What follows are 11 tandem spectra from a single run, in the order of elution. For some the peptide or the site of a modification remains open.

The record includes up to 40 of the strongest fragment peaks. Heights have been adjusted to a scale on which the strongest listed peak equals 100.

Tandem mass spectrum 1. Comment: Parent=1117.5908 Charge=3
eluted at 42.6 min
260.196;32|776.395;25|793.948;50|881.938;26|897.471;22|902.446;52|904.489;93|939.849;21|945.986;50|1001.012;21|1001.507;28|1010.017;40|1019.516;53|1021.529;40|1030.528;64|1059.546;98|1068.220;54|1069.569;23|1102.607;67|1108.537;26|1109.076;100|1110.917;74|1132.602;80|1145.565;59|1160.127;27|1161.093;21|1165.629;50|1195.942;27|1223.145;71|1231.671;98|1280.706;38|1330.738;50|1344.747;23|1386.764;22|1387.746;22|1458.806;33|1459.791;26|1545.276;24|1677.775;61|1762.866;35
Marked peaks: -
What it could be: unknown

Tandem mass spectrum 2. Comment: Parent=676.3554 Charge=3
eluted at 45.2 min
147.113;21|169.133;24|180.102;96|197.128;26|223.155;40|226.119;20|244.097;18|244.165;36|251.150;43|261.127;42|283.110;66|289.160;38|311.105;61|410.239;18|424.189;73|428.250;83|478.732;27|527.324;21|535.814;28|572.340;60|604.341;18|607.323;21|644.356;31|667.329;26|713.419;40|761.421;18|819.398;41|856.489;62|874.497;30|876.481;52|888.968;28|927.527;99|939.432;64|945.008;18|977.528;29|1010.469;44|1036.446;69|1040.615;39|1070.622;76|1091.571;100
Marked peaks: y1 +K = 147.113, y6 = 761.421, y7 +I = 874.497, y9 +PV = 1070.622, y9++ = 535.814, y10++ +H = 604.341, y16++ = 945.008, b2 +HL = 251.150, b5 +EIN = 607.323, b7 +PD = 819.398, b8++ +H = 478.732, y4-H2O = 527.324, y7-H2O = 856.489, b8-NH3 = 939.432, a2 = 223.155
What it could be: {"HLEINPDHPVIDTLREK at M+1": "likely, 80%"}

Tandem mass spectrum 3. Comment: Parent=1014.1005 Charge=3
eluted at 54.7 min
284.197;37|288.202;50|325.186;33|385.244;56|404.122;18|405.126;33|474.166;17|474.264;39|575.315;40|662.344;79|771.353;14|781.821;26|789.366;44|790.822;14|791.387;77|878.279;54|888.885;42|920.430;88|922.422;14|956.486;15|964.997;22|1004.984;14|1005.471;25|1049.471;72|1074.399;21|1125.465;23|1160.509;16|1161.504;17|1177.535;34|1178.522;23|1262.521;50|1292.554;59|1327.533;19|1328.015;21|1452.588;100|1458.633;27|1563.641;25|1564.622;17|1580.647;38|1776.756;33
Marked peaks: y2 +LR = 288.202, y4 +GE = 474.264, y5 +T = 575.315, y6 +S = 662.344, y7 +E = 791.387, y8 +E = 920.430, y9 +E = 1049.471, y10 +Q = 1177.535, y11 +D = 1292.554, y12 +C(+57.02) = 1452.588, y13 +Q = 1580.647, y13++ = 790.822, y15 +PV = 1776.756, y15++ = 888.885, y19++ = 1125.465, y22++ +PC(+57.02)M(+15.99) = 1327.533, b3 +ALV = 284.197, b4 +T = 385.244, b7 +PC(+57.02)M(+15.99) = 789.366, b11 = 1262.521, b13 +PV = 1458.633, y10-NH3 = 1160.509, y13-H2O++ = 781.821, b7-H2O = 771.353, internal PVQ = 325.186, internal QC(+57.02)D = 404.122, internal PC(+57.02)M(+15.99) = 405.126, internal PSC(+57.02)E = 474.166, y10-NH3 M+1 = 1161.504
What it could be: {"ALVTPC(+57.02)M(+15.99)PSC(+57.02)EPVQC(+57.02)DQEEESTGELR at M+2": "confident, 98%"}
Mods: carbamidomethylation on C6, oxidation on M7, carbamidomethylation on C10 and carbamidomethylation on C15
Organism: Nasonia vitripennis

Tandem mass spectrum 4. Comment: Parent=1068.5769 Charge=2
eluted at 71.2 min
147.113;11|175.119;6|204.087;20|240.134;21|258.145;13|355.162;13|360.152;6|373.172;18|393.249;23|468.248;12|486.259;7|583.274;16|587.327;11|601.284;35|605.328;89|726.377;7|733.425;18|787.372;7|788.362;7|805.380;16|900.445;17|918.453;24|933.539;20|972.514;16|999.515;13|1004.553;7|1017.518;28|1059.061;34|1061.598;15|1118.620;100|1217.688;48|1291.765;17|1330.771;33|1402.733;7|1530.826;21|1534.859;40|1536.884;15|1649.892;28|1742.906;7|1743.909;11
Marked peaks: y1 +K = 147.113, y3 +FV = 393.249, y5 +PD = 605.328, y6 +K = 733.425, y8 +SL = 933.539, y10 +GA = 1061.598, y11 +G = 1118.620, y12 +V = 1217.688, y13 +L = 1330.771, y15 +GF = 1534.859, y16 +D = 1649.892, b2 +EK = 258.145, b3 +D = 373.172, b4 +I = 486.259, b5 +D = 601.284, b7 +GF = 805.380, b8 +L = 918.453, b9 +V = 1017.518, b14 = 1402.733, b15 +K = 1530.826, b17 +PD = 1742.906, y5-H2O = 587.327, b2-H2O = 240.134, b3-H2O = 355.162, b4-H2O = 468.248, b5-H2O = 583.274, b7-H2O = 787.372, b8-H2O = 900.445, b9-H2O = 999.515, p-H2O++ = 1059.061, b17 M+1 = 1743.909
What it could be: {"EKDIDGFLVGGASLKPDFVK at M+1": "confident, 99%"}
Mods: none
Organism: Nasonia vitripennis

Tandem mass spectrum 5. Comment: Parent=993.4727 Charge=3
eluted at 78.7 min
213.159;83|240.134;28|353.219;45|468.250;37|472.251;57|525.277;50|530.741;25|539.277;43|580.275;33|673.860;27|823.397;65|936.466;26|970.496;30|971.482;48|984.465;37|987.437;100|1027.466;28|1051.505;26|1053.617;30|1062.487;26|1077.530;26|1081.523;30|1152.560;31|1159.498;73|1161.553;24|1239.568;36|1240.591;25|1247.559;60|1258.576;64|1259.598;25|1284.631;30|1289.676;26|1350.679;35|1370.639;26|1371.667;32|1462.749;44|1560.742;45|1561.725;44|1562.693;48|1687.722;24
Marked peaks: y4 = 472.251, y9 = 987.437, y11 +GD = 1159.498, y12 +V = 1258.576, b9++ = 530.741, b10++ +V = 580.275, b21++ = 1152.560, b11-H2O = 1240.591
What it could be: {"C(+57.02)MKPVSLDEVVLGQYVGDPESSDPEAR at M+1": "probable, 90%"}
Mods: carbamidomethylation on C1

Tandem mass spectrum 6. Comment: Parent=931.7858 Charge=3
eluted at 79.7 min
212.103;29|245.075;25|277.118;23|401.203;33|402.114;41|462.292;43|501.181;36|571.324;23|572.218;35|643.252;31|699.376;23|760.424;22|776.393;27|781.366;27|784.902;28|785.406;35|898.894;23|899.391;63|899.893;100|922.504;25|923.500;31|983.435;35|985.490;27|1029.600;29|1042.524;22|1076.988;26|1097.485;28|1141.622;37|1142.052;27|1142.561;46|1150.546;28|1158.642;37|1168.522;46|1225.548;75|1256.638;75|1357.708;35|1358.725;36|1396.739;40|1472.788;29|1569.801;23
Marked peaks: y4 = 462.292, y10 = 1141.622, y10++ = 571.324, y11 +N(+0.98) = 1256.638, y12 +T = 1357.708, y14++ +PN = 784.902, b8 = 781.366, b10 +MA = 983.435, b11 +N = 1097.485, b12 +A = 1168.522, b13 +G = 1225.548, b19++ = 898.894, y14-NH3++ = 776.393, internal GPG = 212.103, y14++ M+1 = 785.406
What it could be: {"HTGPGIMSMANAGPNTN(+0.98)GSQFFITTIK": "probable, 90%"}
Mods: deamidation on N17
Mass error: +3.4 ppm
Organism: Nasonia vitripennis

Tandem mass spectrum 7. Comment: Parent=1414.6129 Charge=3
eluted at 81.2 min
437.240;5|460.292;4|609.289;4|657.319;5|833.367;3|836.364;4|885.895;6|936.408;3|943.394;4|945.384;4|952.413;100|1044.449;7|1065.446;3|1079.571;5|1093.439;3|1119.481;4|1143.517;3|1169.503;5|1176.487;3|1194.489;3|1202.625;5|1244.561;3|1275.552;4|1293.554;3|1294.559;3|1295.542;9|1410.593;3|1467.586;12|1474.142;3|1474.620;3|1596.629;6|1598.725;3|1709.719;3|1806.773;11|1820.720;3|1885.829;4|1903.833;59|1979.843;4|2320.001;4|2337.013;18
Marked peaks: y8 = 936.408, y9 +E = 1065.446, y11 +TE = 1295.542, y13 +GD = 1467.586, y14 +E = 1596.629, y15 +L = 1709.719, y16 +P = 1806.773, y17 +P = 1903.833, y17++ = 952.413, y26++ = 1474.142, b8 = 833.367, b10 +EM = 1093.439, b11 +T = 1194.489, b12 +V = 1293.554, b20++ = 1119.481, b21 +V = 2337.013, y17-H2O = 1885.829, y17-H2O++ = 943.394, b11-H2O = 1176.487, b12-H2O = 1275.552, b21-NH3 = 2320.001, internal PPLE = 437.240, internal PPLEGD = 609.289, b12 M+1 = 1294.559
What it could be: {"LGLGFDDDEMTVEEEKADNEVPPLEGDTEEASRMEEVD at M+2": "probable, 90%"}
Mods: none
Organism: Nasonia vitripennis

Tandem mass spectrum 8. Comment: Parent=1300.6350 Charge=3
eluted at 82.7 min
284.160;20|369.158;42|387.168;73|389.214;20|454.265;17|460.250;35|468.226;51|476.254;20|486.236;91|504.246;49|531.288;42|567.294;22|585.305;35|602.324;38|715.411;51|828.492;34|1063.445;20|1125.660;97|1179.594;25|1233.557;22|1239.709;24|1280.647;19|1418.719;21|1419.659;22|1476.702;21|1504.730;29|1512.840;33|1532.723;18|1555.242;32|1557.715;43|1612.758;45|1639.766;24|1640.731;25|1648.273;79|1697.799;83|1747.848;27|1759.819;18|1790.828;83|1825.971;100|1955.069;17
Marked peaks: y3 +NQK = 389.214, y4 +A = 460.250, y5 +A = 531.288, y6 +A = 602.324, y7 +L = 715.411, y8 +I = 828.492, y11 +PSL = 1125.660, y12 +N = 1239.709, y15 +ATT = 1512.840, y18 +PTD = 1825.971, y24++ = 1280.647, y26++ +FE = 1418.719, y28++ +GD = 1504.730, y29++ +T = 1555.242, y30++ +D = 1612.758, y31++ +A = 1648.273, y32++ +V = 1697.799, b5 = 504.246, b4-H2O = 387.168, b5-H2O = 486.236, b6-H2O = 585.305, b31-H2O++ = 1639.766, a5 = 476.254
What it could be: {"AMTTVVADTGDFEAMEQFKPTDATTNPSLILAAANQK at M+2": "probable, 90%"}
Mods: none
Organism: Nasonia vitripennis

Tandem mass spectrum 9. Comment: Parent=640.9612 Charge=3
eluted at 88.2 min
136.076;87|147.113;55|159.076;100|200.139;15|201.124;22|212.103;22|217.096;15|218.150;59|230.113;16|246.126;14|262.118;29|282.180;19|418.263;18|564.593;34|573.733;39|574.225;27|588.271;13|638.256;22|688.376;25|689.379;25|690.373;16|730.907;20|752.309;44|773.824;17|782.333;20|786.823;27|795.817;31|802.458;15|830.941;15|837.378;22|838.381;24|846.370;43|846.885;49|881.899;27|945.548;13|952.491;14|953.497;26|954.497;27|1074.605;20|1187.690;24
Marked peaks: y1 +K = 147.113, y2 +A = 218.150, y4 +SI = 418.263, y14+++ = 564.593, y15++ +A = 881.899, y15+++ = 588.271, b2 +SA = 159.076, b3 +A = 230.113, y2-H2O = 200.139, y2-NH3 = 201.124, y14-H2O++ = 837.378, b3-H2O = 212.103
What it could be: {"SAAPC(+57.02)VLFFDELDSIAK plus a calcium ion in place of two protons (+37.947 Da), site not determined": "possible, 40%"}

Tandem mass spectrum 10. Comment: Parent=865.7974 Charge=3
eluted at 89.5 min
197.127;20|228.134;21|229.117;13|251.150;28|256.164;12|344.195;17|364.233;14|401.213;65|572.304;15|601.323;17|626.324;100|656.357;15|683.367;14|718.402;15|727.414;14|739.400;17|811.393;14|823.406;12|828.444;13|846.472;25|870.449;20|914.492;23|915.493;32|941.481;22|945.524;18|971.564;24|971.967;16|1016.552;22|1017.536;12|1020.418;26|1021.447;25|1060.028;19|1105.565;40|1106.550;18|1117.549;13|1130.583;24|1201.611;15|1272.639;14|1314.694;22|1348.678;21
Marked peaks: y5 = 626.324, y6 +L = 739.400, y7 +M = 870.449, y8 +A = 941.481, b3 +AAL = 256.164, b7 = 727.414
What it could be: {"AALIMQVLQLSDEQIAMLPPEQR at M+1": "probable, 90%"}
Mods: none
Organism: Nasonia vitripennis

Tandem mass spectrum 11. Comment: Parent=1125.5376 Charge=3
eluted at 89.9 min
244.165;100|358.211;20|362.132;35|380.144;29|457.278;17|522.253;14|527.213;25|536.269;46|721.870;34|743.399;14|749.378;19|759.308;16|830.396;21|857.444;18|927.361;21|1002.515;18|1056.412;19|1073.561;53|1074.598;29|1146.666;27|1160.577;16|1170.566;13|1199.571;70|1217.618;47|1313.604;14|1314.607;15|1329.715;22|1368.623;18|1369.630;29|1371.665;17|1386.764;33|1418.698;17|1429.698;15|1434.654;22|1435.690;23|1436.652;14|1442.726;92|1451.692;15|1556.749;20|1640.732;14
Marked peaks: y2 +PK = 244.165, y4 +YD = 522.253, y6 +NL = 749.378, y9 +PNL = 1073.561, y10 +S = 1160.577, y11 +G = 1217.618, y13 +PQ = 1442.726, y13++ = 721.870, y14 +N = 1556.749, b3 +DTY = 380.144, b4 +F = 527.213, b6 +MT = 759.308, b3-H2O = 362.132, b7-H2O = 927.361, b8-H2O = 1056.412, internal PFI = 358.211, internal PFIV = 457.278
What it could be: {"DTYFMTWEPFIVSQANPQGSPNLNLYDPK at M+2": "probable, 85%"}
Mods: none
Organism: Nasonia vitripennis

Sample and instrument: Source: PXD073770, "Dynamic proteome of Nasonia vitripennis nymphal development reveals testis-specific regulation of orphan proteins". The origin of the sample is Nasonia vitripennis. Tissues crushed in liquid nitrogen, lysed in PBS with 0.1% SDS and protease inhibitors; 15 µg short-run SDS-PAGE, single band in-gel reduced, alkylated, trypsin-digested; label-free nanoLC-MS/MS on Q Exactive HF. For digestion, trypsin was used. The mass spectrometer used for acquisition was Q Exactive HF.